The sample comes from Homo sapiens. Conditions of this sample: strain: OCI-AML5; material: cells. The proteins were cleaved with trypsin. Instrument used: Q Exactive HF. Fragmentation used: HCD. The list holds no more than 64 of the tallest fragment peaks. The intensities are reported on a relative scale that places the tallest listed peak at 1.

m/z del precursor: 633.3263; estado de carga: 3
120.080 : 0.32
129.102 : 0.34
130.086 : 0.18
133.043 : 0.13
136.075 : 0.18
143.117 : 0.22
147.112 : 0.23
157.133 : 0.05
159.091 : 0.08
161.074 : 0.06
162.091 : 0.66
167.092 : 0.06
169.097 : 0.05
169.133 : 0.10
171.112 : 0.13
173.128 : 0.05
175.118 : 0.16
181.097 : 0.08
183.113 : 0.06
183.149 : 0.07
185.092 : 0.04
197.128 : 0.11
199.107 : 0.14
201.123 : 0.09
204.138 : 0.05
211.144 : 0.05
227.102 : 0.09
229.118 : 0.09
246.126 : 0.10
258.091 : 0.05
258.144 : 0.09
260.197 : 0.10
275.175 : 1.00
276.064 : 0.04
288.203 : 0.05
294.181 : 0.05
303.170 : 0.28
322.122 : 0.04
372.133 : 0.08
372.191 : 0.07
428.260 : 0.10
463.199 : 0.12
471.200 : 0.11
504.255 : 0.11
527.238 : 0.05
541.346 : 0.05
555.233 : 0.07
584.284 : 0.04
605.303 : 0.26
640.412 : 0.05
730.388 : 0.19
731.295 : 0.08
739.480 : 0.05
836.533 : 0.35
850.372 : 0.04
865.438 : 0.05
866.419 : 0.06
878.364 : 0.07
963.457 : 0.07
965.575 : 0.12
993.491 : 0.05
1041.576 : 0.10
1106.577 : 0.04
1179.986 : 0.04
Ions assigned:
ion	m/z
y1	147.11
y2	260.20
y6	730.39
y9	1041.58
b2	303.17
b3	463.20
y1-18	129.10
y1-17	130.09
a2	275.18
int(LSG)	258.14
int(PC[+57.0215]N)	372.13
int(PC[+57.0215]NV)	471.20
int(PC[+57.0215]NVL)	584.28
Imm-C(cam)	133.04
Imm-Y	136.08
Proposed peptides:
1. [+26.0157]-LYC[+57.0215]LSGHPTLPC[+57.0215]NVLK | 40%
2. other | 60%